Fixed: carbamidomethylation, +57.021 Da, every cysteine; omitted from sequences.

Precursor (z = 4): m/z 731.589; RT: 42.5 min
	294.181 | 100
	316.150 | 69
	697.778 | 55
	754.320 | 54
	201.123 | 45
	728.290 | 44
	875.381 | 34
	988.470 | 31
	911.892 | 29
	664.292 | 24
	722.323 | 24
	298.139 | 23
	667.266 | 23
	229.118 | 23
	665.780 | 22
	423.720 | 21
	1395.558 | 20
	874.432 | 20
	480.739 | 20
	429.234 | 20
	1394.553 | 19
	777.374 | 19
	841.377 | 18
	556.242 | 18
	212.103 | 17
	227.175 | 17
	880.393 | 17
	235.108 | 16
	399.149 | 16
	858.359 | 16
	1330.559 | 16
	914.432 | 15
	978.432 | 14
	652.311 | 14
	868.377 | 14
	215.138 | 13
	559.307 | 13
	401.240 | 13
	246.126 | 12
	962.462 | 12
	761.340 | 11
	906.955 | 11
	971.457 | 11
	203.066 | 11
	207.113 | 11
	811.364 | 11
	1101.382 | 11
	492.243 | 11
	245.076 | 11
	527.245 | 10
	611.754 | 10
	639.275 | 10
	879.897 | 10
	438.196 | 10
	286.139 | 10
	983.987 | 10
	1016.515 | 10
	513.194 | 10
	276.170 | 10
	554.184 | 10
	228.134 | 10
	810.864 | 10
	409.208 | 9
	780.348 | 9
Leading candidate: NPGEDKYAILSDILGDEDHLGDM(+15.99)DFK
Reliability: 99%
Next best: none found
Formula: C126H191N31O47S
Monoisotopic mass: 2922.3229 Da
Precursor neutral mass: 2922.327 Da
Labelled peaks:
201.123 → int. LS
203.066 → int. SD
207.113 → int. YA-CO
212.103 → b2+
227.175 → int. IL
229.118 → int. DI
235.108 → int. YA
245.076 → int. ED
276.170 → y2-H2O+
286.139 → int. LGD
294.181 → y2+
298.139 → int. LSD-H2O
316.150 → int. LSD
399.149 → int. PGED
409.208 → y3+
429.234 → int. ILSD
438.196 → b8++
492.243 → y4-CH4SO+
513.194 → b5+
527.245 → int. PGEDK
556.242 → y4+
611.754 → y10++
652.311 → b12++
664.292 → y6-CH4SO+
665.780 → y12-CH4SO++
697.778 → y12++
722.323 → y13-CH4SO++
728.290 → y6+
754.320 → y13++
777.374 → y7-CH4SO+
810.864 → y14++
811.364 → y14++ isotope
841.377 → y7+
858.359 → b8-NH3+
868.377 → y15++
875.381 → b8+
879.897 → y16-CH4SO++
880.393 → y16-CH4SO++ isotope
911.892 → y16++
914.432 → y8-CH4SO+
978.432 → y8+
988.470 → b9+
1330.559 → y12-CH4SO+
1394.553 → y12+
1395.558 → y12+ isotope

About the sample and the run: The proteins were cleaved with trypsin. Acquisition: HCD on Q Exactive.